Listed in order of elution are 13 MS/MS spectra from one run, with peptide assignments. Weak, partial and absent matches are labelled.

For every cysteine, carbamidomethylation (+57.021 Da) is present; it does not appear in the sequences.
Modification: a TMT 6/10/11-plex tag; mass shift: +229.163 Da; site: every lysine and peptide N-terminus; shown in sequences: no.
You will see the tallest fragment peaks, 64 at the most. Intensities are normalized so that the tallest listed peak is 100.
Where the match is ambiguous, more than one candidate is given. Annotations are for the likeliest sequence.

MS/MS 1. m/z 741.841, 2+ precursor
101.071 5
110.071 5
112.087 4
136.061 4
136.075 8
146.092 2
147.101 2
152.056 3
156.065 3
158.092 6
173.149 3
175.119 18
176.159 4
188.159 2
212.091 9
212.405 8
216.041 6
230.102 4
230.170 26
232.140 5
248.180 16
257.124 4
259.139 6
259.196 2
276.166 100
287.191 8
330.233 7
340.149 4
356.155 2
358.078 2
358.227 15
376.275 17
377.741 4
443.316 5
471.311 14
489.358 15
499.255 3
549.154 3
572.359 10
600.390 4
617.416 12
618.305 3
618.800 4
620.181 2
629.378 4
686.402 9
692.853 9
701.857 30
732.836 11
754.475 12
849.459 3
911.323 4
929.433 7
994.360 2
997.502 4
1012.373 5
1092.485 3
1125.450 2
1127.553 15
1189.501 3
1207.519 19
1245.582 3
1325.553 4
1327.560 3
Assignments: y1 +R at 175.119, y2 +T at 276.166, y7 at 911.323, y8 +T at 1012.373, y9 +L at 1125.450, b1 +G at 287.191, b2 +A at 358.227, b3 +L at 471.311, b4 +T at 572.359, b5 +G at 629.378, b6 +G at 686.402, b7 +Y(ph) at 929.433, b8 +Y at 1092.485, b9 +D at 1207.519, y1-NH3 at 158.092, y2-NH3 at 259.139, y8-H2O at 994.360, b9-H2O at 1189.501, a1 at 259.196, a2 at 330.233, a3 at 443.316, p-H3PO4^2 at 692.853, p-H2O^2 at 732.836, int(GGY(ph)) at 358.078, R-NH3 immonium at 112.087, Y immonium at 136.075, Y(ph) immonium at 216.041, tag ion at 230.170
Proposed sequence: GALTGGY(ph)YDTR (prob. 65%); GALTGGYY(ph)DTR (prob. 35%)
Too few site-determining ions to place the modification firmly.
Source protein: Structural maintenance of chromosomes protein 3 (SMC3, Q9UQE7)
Organism: Homo sapiens
Measured neutral mass: 1481.667 Da

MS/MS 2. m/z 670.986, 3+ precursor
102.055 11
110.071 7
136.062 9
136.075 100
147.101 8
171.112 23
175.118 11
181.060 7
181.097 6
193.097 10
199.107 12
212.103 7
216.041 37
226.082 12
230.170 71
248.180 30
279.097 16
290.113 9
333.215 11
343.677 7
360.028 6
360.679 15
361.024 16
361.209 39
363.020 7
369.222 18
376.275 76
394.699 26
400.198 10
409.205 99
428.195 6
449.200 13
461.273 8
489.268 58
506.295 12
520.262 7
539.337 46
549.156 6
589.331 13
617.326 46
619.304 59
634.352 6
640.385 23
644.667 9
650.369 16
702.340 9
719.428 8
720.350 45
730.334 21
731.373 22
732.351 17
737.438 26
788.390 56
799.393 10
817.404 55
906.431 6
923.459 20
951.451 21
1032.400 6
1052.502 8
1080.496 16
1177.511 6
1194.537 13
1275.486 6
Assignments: y1 +K at 376.275, y2 +Y(ph) at 619.304, y3 +T at 720.350, y3^2 at 360.679, y4 +P at 817.404, y4^2 at 409.205, b1 +M at 361.209, b2 +Q at 489.268, b3 +Q at 617.326, b4 +N at 731.373, b5 +G at 788.390, b6 +Y at 951.451, b7 +E at 1080.496, b8 +N at 1194.537, y3-H2O at 702.340, y4-H2O at 799.393, y4-H2O^2 at 400.198, b8-NH3 at 1177.511, a1 at 333.215, a2 at 461.273, a3 at 589.331, a6 at 923.459, a7 at 1052.502, int(PT-CO) at 171.112, int(PT-H2O) at 181.097, int(PT) at 199.107, int(NP) at 212.103, E immonium at 102.055, Y immonium at 136.075, Y(ph) immonium at 216.041, tag ion at 230.170
Proposed sequence: MQQNGYENPTY(ph)K (prob. 99%)
Calculated mass: 2009.9324 Da
Bonds covered: 11 of 11
Source protein: Amyloid-beta precursor protein (APP, P05067)
Organism: Homo sapiens
Measured neutral mass: 2009.936 Da
Order not shown by the fragments: none

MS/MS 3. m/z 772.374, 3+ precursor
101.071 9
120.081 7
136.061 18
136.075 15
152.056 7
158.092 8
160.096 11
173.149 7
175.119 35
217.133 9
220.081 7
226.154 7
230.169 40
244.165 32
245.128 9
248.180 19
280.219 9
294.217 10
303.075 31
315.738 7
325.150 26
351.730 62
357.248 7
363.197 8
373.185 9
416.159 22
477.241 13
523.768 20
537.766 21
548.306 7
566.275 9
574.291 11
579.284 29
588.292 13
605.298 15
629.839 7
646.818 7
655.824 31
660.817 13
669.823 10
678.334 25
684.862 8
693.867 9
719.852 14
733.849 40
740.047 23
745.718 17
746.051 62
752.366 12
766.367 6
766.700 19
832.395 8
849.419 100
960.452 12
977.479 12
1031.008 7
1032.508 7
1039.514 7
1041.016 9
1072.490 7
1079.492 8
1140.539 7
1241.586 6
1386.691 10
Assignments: y1 +R at 175.119, y3 +ST at 363.197, y4 +N at 477.241, y5 +Q at 605.298, y6 +F at 752.366, y7 +P at 849.419, y8 +Q at 977.479, y9 +Y at 1140.539, y10 +T at 1241.586, b1^2 +K at 294.217, b2^2 +D at 351.730, b4^2 +Y(ph)E at 537.766, b5^2 +T at 588.292, b6^2 +Y at 669.823, b7^2 +Q at 733.849, y1-NH3 at 158.092, y7-NH3 at 832.395, y8-NH3 at 960.452, b5-H2O^2 at 579.284, b6-H2O^2 at 660.817, p-H2O^3 at 766.367, p-NH3^3 at 766.700, int(PF-CO) at 217.133, int(PF) at 245.128, int(QPF) at 373.185, Q immonium at 101.071, F immonium at 120.081, Y immonium at 136.075, tag ion at 230.169
Proposed sequence: KDY(ph)ETYQPFQNSTR (prob. 99%)
Calculated mass: 2314.1037 Da
Bonds covered: 11 of 13
Source protein: Catenin delta-2 (CTNND2, Q9UQB3)
Organism: Homo sapiens
Measured neutral mass: 2314.100 Da
Order not shown by the fragments: Y3-E4, S12-T13

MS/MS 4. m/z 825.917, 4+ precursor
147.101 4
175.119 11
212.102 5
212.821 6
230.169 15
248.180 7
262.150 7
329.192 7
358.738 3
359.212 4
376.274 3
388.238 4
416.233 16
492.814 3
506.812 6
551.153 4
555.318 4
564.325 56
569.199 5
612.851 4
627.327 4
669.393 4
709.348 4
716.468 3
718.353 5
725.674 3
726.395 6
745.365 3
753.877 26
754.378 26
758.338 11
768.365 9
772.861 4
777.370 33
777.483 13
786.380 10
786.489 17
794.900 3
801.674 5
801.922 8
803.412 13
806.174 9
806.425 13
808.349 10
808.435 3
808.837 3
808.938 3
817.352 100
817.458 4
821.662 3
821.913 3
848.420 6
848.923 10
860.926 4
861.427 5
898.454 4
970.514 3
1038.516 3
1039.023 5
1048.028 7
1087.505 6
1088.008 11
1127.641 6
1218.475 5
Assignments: y1 +R at 175.119, y3 +PG at 329.192, y16^2 at 753.877, y17^2 +V at 803.412, y18^2 +D at 860.926, y21^2 +PLY(ph) at 1087.505, b1 +E at 359.212, b2 +K at 716.468, b2^2 at 358.738, b5^2 +PAQ at 506.812, b6 +D at 1127.641, b6^2 at 564.325, b7^2 +P at 612.851, b8^2 +L at 669.393, b10^2 +Y(ph)D at 848.420, b14^2 at 1039.023, y16-NH3^2 at 745.365, y17-NH3^2 at 794.900, b6-H2O^2 at 555.318, p-NH3^4 at 821.662, int(GGP) at 212.102, int(DPLY(ph)) at 569.199, tag ion at 230.169, y16^2 13C at 754.378, p-NH3^4 13C at 821.913, b10^2 13C at 848.923, y18^2 13C at 861.427, y21^2 13C at 1088.008
Proposed sequence: EKPAQDPLY(ph)DVPNASGGQAGGPQRPGR (prob. 90%)
Calculated mass: 3299.6454 Da
Bonds covered: 12 of 26
Source protein: Ras and Rab interactor 1 (RIN1, Q13671)
Organism: Homo sapiens
Measured neutral mass: 3299.639 Da
Order not shown by the fragments: P3-Q5, P12-A14, S15-R24, P25-G26

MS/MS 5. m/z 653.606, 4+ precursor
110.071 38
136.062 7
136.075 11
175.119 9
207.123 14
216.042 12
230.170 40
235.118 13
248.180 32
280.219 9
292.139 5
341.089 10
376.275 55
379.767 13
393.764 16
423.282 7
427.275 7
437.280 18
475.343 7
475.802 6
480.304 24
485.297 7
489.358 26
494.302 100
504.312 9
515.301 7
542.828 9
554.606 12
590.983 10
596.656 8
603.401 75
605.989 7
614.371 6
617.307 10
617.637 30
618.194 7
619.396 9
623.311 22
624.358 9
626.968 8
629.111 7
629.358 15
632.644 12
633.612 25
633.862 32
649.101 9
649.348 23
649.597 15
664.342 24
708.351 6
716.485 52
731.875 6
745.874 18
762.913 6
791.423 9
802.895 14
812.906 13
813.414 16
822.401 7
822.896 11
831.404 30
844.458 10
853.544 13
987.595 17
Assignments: y1 +K at 376.275, y2 +L at 489.358, y3 +N at 603.401, y4 +L at 716.485, y5 +H at 853.544, y5^2 at 427.275, y6^2 +P at 475.802, y7^2 +G at 504.312, y11^2 at 812.906, b3^2 +KAQ at 393.764, b4^2 +S at 437.280, b5 +N at 987.595, b5^2 at 494.302, b6^2 +P at 542.828, b7^2 +Y at 624.358, b8^2 +Y(ph) at 745.874, b9^2 +N at 802.895, b10^2 +G at 831.404, b12^3 +PH at 632.644, b14^3 +LN at 708.351, b5-H2O^2 at 485.297, b10-H2O^2 at 822.401, b10-NH3^2 at 822.896, p-H3PO4^4 at 629.111, p-H2O^4 at 649.101, p-NH3^4 at 649.348, int(PH-CO) at 207.123, int(PH) at 235.118, int(GPH) at 292.139, int(NPYY(ph)) at 618.194, H immonium at 110.071, Y immonium at 136.075, Y(ph) immonium at 216.042, tag ion at 230.170, p-H3PO4^4 13C at 629.358, p-NH3^4 13C at 649.597, y11^2 13C at 813.414
Proposed sequence: KAQSNPYY(ph)NGPHLNLK (prob. 60%); KAQSNPY(ph)YNGPHLNLK (prob. 40%)
Too few site-determining ions to place the modification firmly.
Source protein: LIM domain only protein 7 (LMO7, Q8WWI1)
Organism: Homo sapiens
Measured neutral mass: 2610.395 Da

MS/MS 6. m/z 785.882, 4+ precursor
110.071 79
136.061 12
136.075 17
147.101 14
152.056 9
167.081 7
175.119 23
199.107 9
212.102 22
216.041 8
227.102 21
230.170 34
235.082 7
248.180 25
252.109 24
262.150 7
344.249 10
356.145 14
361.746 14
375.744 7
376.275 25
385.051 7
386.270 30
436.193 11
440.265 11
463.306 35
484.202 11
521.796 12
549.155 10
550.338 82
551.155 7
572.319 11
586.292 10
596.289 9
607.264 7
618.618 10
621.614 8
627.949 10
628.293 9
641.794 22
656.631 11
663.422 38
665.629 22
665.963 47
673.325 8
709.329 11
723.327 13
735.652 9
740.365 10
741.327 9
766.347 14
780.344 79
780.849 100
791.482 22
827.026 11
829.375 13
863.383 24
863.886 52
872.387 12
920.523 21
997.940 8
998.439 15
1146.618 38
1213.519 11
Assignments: y1 +K at 376.275, y2 +S at 463.306, y3 +S at 550.338, y4 +L at 663.422, y5 +Q at 791.482, y6 +E at 920.523, y8 +PE at 1146.618, b1 +R at 386.270, b5^2 at 375.744, b6^2 +E at 440.265, b8^2 +Y(ph)C at 641.794, b9^2 +Y at 723.327, b10^2 +N at 780.344, b12^2 +PS at 872.387, b14^2 +HN at 997.940, b14^3 at 665.629, b12-H2O^2 at 863.383, int(PE-CO) at 199.107, int(NP) at 212.102, int(PE) at 227.102, int(HN) at 252.109, int(PEE) at 356.145, int(NPSH) at 436.193, int(PEEQ) at 484.202, H immonium at 110.071, Y immonium at 136.075, Y(ph) immonium at 216.041, tag ion at 230.170, b14^3 13C at 665.963, b10^2 13C at 780.849, b14^2 13C at 998.439
Proposed sequence: RPPGLEY(ph)CYNPSHNPEEQLSSK (prob. 60%); RPPGLEYCY(ph)NPSHNPEEQLSSK (prob. 30%)
Too few site-determining ions to place the modification firmly.
Source protein: Fibroblast growth factor receptor 1 (FGFR1, P11362)
Organism: Homo sapiens
Measured neutral mass: 3139.499 Da

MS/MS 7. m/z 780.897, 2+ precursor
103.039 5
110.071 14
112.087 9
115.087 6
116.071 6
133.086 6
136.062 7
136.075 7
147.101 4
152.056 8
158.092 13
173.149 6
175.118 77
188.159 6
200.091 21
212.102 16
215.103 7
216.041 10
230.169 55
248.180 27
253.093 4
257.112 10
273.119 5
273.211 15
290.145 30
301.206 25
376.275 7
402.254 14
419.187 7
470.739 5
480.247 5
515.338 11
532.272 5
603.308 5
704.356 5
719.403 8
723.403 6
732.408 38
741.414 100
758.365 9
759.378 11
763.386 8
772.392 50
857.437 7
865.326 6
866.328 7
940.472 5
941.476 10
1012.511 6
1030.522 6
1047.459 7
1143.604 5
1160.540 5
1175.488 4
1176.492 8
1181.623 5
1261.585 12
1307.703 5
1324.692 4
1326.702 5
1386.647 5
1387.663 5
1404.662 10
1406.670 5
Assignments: y1 +R at 175.118, y2 +D at 290.145, y3 +E at 419.187, y4 +I at 532.272, y5 +A at 603.308, y6 +T at 704.356, b1 +A at 301.206, b2 +T at 402.254, b3 +L at 515.338, b4 +Y(ph) at 758.365, b5 +V at 857.437, y1-NH3 at 158.092, y2-NH3 at 273.119, b6-H2O at 940.472, a1 at 273.211, R-NH3 immonium at 112.087, Y immonium at 136.075, Y(ph) immonium at 216.041, tag ion at 230.169
Proposed sequence: ATLY(ph)VTAIEDR (prob. 99%)
Calculated mass: 1559.7799 Da
Bonds covered: 10 of 10
Source protein: Protein arginine N-methyltransferase 1 (PRMT1, Q99873)
Organism: Homo sapiens
Measured neutral mass: 1559.779 Da
Order not shown by the fragments: none

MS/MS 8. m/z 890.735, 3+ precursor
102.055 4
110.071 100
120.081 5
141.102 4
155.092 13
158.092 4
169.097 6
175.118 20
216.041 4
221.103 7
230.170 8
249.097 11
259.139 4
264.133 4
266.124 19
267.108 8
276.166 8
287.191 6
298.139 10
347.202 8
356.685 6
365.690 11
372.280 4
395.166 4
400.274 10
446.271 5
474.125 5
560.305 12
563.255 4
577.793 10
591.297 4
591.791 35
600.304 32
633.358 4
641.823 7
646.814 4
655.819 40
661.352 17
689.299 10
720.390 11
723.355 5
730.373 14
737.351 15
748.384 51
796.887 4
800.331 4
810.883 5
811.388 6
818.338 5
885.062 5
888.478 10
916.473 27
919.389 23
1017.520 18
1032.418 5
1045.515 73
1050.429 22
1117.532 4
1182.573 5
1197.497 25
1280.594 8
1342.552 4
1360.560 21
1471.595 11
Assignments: y1 +R at 175.118, y2 +T at 276.166, y3 +A at 347.202, y4 +V at 446.271, y5 +Y(ph) at 689.299, y6 +E at 818.338, y7 +T at 919.389, y8 +M at 1050.429, y9 +F at 1197.497, y10 +Y at 1360.560, b1 +G at 287.191, b2 +L at 400.274, b3 +C at 560.305, b4 +T at 661.352, b5 +S at 748.384, b7 +PA at 916.473, b8 +E at 1045.515, b9 +H at 1182.573, b9^2 at 591.791, b10^2 +Q at 655.819, b11^2 +Y at 737.351, b12^2 +F at 810.883, y1-NH3 at 158.092, y2-NH3 at 259.139, y6-H2O at 800.331, y8-H2O at 1032.418, y10-H2O at 1342.552, y11-NH3 at 1471.595, b5-H2O at 730.373, b10-H2O^2 at 646.814, a2 at 372.280, a4 at 633.358, a5 at 720.390, a7 at 888.478, a8 at 1017.520, p-NH3^3 at 885.062, int(PA-CO) at 141.102, int(PA) at 169.097, int(EH-H2O) at 249.097, int(HQ) at 266.124, int(EH) at 267.108, int(PAE) at 298.139, int(EHQ) at 395.166, int(TEY(ph)) at 474.125, int(PAEHQ) at 563.255, E immonium at 102.055, H immonium at 110.071, F immonium at 120.081, Y(ph) immonium at 216.041, tag ion at 230.170, b12^2 13C at 811.388
Proposed sequence: GLCTSPAEHQYFMTEY(ph)VATR (prob. 99%)
Calculated mass: 2669.1858 Da
Bonds covered: 18 of 19
Source protein: Mitogen-activated protein kinase 7 (MAPK7, Q13164)
Organism: Homo sapiens
Measured neutral mass: 2669.183 Da
Order not shown by the fragments: P6-A7

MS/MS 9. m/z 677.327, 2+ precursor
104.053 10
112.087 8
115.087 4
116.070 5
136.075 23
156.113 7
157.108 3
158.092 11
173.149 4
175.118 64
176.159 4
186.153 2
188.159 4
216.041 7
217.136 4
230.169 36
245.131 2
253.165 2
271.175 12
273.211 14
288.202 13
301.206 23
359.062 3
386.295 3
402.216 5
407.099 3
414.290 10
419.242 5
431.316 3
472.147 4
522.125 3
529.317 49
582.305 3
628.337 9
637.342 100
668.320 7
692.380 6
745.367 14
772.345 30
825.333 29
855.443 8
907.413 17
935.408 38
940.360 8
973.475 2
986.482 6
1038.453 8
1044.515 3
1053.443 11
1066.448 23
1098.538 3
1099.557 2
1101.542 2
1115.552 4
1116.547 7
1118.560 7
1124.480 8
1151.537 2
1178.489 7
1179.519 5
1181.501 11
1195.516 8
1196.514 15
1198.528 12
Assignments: y1 +R at 175.118, y2 +L at 288.202, y3 +M at 419.242, y4 +Y at 582.305, y5 +Y(ph) at 825.333, y6 +D at 940.360, y7 +L at 1053.443, b1 +A at 301.206, b2 +L at 414.290, b3 +D at 529.317, b4 +Y(ph) at 772.345, b5 +Y at 935.408, b6 +M at 1066.448, y1-H2O at 157.108, y1-NH3 at 158.092, y2-NH3 at 271.175, y3-NH3 at 402.216, a1 at 273.211, a2 at 386.295, a5 at 907.413, a6 at 1038.453, p-H3PO4^2 at 628.337, p-H2O^2 at 668.320, int(ML-CO) at 217.136, int(ML) at 245.131, int(DY(ph)) at 359.062, int(Y(ph)Y) at 407.099, int(LDY(ph)) at 472.147, int(DY(ph)Y) at 522.125, M immonium at 104.053, R-NH3 immonium at 112.087, Y immonium at 136.075, Y(ph) immonium at 216.041, tag ion at 230.169
Proposed sequence: ALDY(ph)YMLR (prob. 95%)
Calculated mass: 1352.6403 Da
Bonds covered: 7 of 7
Source protein: Talin-1 (TLN1, Q9Y490)
Organism: Homo sapiens
Measured neutral mass: 1352.639 Da
Order not shown by the fragments: none

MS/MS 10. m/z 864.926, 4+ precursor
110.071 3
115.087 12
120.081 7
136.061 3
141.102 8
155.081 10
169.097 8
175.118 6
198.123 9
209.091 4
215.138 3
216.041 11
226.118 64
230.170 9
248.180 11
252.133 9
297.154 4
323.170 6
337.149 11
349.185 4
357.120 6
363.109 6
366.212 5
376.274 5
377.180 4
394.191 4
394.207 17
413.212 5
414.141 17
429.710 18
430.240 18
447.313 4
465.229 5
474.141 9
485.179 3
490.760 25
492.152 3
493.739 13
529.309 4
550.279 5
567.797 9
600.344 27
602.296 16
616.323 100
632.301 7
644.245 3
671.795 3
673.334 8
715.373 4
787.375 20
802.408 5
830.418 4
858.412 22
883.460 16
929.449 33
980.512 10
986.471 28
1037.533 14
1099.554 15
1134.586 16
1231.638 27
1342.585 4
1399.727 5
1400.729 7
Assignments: y1 +R at 175.118, y4 +PTG at 430.240, y5 +V at 529.309, y6 +A at 600.344, y7 +D at 715.373, y9 +PA at 883.460, y10 +P at 980.512, y10^2 at 490.760, y11 +G at 1037.533, y12 +P at 1134.586, y12^2 at 567.797, y13 +P at 1231.638, y13^2 at 616.323, y15 +PA at 1399.727, b3 +EQD at 602.296, b4 +A at 673.334, b5 +N at 787.375, b6 +A at 858.412, b7 +A at 929.449, b8 +G at 986.471, b9 +L at 1099.554, b10 +Y(ph) at 1342.585, y4-NH3 at 413.212, y7-H2O^2 at 349.185, a6 at 830.418, int(PA-CO) at 141.102, int(PG) at 155.081, int(PA) at 169.097, int(PQ-CO) at 198.123, int(TL) at 215.138, int(PQ) at 226.118, int(PPG) at 252.133, int(QPA) at 297.154, int(PQP) at 323.170, int(LY(ph)) at 357.120, int(PQPA) at 394.207, int(GLY(ph)) at 414.141, int(Y(ph)FT-H2O) at 474.141, int(AGLY(ph)) at 485.179, int(Y(ph)FT) at 492.152, F immonium at 120.081, Y(ph) immonium at 216.041, tag ion at 230.170, y15 13C at 1400.729
Proposed sequence: EQDANAAGLY(ph)FTLEPQPAPPGPPADAVPTGR (prob. 99%)
Calculated mass: 3455.6602 Da
Bonds covered: 19 of 30
Source protein: Sterile alpha motif domain-containing protein 5 (SAMD5, Q5TGI4)
Organism: Homo sapiens
Measured neutral mass: 3455.675 Da
Order not shown by the fragments: E1-D3, F11-Q16, P17-A18, P23-A24, P28-G30

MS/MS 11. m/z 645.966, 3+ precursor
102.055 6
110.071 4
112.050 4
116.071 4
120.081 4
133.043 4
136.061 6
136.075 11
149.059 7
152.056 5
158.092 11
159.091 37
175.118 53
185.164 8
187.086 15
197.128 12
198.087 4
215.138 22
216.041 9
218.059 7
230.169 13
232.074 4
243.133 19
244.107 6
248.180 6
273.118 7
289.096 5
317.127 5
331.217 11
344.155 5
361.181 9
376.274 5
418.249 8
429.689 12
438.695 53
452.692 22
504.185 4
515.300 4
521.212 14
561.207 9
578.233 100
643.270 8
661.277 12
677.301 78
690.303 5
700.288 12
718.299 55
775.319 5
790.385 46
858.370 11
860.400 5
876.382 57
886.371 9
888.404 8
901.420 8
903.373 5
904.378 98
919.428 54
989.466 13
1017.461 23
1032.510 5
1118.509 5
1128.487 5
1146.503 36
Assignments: y1 +R at 175.118, y3 +AD at 361.181, y4 +C at 521.212, y5 +G at 578.233, y6 +V at 677.301, y7 +I at 790.385, y8 +E at 919.428, y9 +I at 1032.510, b1 +T at 331.217, b2 +S at 418.249, b3 +Y(ph) at 661.277, b4 +G at 718.299, b5 +W at 904.378, b6 +I at 1017.461, b7 +E at 1146.503, y1-NH3 at 158.092, y2-NH3 at 273.118, y3-NH3 at 344.155, y4-NH3 at 504.185, y5-NH3 at 561.207, y8-H2O at 901.420, b3-H2O at 643.270, b4-H2O at 700.288, b5-H2O at 886.371, b7-H2O at 1128.487, a4 at 690.303, a5 at 876.382, a6 at 989.466, a7 at 1118.509, int(IE-CO) at 215.138, int(GC) at 218.059, int(CA) at 232.074, int(IE) at 243.133, int(GW) at 244.107, int(GCA) at 289.096, int(VGC) at 317.127, E immonium at 102.055, C(cam) immonium at 133.043, Y immonium at 136.075, W immonium at 159.091, Y(ph) immonium at 216.041, tag ion at 230.169
Proposed sequence: TSY(ph)GWIEIVGCADR (prob. 99%)
Calculated mass: 1934.8801 Da
Bonds covered: 12 of 13
Source protein: Glycine--tRNA ligase (GARS1, P41250)
Organism: Homo sapiens
Measured neutral mass: 1934.876 Da
Order not shown by the fragments: A12-D13

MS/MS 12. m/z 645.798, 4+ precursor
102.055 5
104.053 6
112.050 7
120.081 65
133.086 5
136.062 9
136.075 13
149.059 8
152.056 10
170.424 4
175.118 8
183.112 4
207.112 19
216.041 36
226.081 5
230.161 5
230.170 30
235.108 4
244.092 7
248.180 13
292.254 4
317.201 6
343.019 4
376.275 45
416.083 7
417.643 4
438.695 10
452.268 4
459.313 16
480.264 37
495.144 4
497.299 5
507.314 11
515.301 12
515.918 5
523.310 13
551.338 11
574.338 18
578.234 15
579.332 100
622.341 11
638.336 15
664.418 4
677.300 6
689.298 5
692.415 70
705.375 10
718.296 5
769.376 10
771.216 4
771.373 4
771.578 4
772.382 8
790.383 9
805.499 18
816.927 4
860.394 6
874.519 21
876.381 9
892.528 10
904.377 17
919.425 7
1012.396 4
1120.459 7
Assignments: y1 +K at 376.275, y2 +M(ox) at 523.310, y3 +D at 638.336, y4 +M at 769.376, y5 +Y(ph) at 1012.396, b1 +S at 317.201, b2 +Y at 480.264, b3 +V at 579.332, b4 +I at 692.415, b5 +L at 805.499, b6 +S at 892.528, y2-CH4SO at 459.313, y3-CH4SO at 574.338, y4-CH4SO at 705.375, y7-CH4SO at 1120.459, b6-H2O at 874.519, a2 at 452.268, a3 at 551.338, a4 at 664.418, int(SF-CO) at 207.112, int(EN-H2O) at 226.081, int(SF) at 235.108, int(EN) at 244.092, int(GDY(ph)) at 416.083, E immonium at 102.055, M immonium at 104.053, F immonium at 120.081, Y immonium at 136.075, Y(ph) immonium at 216.041, tag ion at 230.170
Proposed sequence: SYVILSFENNGDY(ph)MDM(ox)K (prob. 90%)
Calculated mass: 2579.1731 Da
Bonds covered: 11 of 16
Source protein: Platelet-derived growth factor receptor alpha (PDGFRA, P16234)
Organism: Homo sapiens
Measured neutral mass: 2579.163 Da
Order not shown by the fragments: F7-D12

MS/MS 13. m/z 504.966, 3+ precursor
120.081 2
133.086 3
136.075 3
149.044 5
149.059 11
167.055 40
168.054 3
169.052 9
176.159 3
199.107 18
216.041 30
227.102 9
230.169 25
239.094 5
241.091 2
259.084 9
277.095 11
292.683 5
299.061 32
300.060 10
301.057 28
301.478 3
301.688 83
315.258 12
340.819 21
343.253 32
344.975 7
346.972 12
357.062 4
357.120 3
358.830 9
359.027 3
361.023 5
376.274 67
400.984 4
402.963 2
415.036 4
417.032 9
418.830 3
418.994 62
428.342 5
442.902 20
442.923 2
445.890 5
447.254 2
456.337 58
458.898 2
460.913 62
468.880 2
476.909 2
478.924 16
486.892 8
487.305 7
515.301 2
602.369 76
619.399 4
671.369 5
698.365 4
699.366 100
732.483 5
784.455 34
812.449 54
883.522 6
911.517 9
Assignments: y1 +K at 376.274, y3 +PE at 602.369, y3^2 at 301.688, b1 +L at 343.253, b2 +I at 456.337, b3 +Y(ph) at 699.366, b4 +L at 812.449, b5 +V at 911.517, y2-H2O at 487.305, y3-H2O^2 at 292.683, a1 at 315.258, a2 at 428.342, a3 at 671.369, a4 at 784.455, a5 at 883.522, int(PE-CO) at 199.107, int(PE) at 227.102, int(IY(ph)) at 357.120, Y immonium at 136.075, Y(ph) immonium at 216.041, tag ion at 230.169
Proposed sequence: LIY(ph)LVPEK (prob. 99%)
Calculated mass: 1511.8770 Da
Bonds covered: 6 of 7
Source protein: Intersectin-2 (ITSN2, Q9NZM3)
Organism: Homo sapiens
Measured neutral mass: 1511.876 Da
Order not shown by the fragments: P6-E7

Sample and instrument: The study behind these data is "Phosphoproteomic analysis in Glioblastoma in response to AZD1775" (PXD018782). The material is from Homo sapiens. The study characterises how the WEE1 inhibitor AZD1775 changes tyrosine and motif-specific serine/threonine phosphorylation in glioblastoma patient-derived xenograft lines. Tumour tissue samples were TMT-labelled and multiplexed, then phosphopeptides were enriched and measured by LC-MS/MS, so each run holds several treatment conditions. Peptides were generated by digestion with trypsin. Fragmentation was done with HCD.